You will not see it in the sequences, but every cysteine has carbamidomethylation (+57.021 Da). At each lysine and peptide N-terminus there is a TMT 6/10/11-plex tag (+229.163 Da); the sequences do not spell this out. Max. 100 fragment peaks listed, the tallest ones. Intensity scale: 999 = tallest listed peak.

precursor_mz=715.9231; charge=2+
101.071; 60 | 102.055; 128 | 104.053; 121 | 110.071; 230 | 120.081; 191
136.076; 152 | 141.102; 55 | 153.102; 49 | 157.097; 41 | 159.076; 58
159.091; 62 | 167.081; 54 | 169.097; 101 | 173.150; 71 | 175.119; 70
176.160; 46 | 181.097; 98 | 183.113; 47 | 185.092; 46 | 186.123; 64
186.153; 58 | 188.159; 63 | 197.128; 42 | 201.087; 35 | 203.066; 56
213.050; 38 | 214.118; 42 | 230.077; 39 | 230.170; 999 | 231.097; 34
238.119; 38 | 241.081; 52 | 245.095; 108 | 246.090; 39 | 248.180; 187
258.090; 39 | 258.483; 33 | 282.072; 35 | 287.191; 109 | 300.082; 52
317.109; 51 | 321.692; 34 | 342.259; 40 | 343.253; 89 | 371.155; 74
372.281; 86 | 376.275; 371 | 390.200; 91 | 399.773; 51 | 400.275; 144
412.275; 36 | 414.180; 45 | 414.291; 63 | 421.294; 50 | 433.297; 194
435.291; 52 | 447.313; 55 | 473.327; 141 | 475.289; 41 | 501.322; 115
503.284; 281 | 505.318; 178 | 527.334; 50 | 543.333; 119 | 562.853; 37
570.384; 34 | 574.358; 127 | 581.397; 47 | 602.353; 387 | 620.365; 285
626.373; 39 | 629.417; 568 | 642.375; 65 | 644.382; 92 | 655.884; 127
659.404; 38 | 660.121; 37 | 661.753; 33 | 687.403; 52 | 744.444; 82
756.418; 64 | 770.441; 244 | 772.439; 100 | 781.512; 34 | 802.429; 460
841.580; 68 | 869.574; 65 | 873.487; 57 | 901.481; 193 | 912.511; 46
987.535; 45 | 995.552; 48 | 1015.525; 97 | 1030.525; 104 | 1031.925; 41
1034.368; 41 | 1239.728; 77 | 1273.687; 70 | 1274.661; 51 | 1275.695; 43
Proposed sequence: GLTWDPVGK
Confidence in the match: 99%
Elemental formula: C61[13C]8H109N13[15N]2O17 | Precursor error: -1.3 ppm | Bond coverage: 7 of 8 | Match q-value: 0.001 | Protein: Protein HIRA (Hira, Q61666) | Protein positions: 179-187 | Measured neutral mass: 1429.832 Da | Residues the ladder does not order: P6-V7
Matched peaks:
230.170	whole tag
629.417	y4
802.429	b5
376.275	y1
433.297	y2
400.275	b2
473.327	a3
501.322	b3
287.191	b1
372.281	a2
744.444	y5
159.091	W immonium
687.403	b4
912.511	y6-H2O
659.404	a4

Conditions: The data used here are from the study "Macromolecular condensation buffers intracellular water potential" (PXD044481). Species: Mus musculus. Experimental condition: material: primary lung fibroblasts; tmt channels: control, hypoosmotic, hyperosmotic, low temperature, high temperature (duplicates) mixed in one run. Protein cleavage by trypsin. MS instrument: Q Exactive | fragmentation: HCD.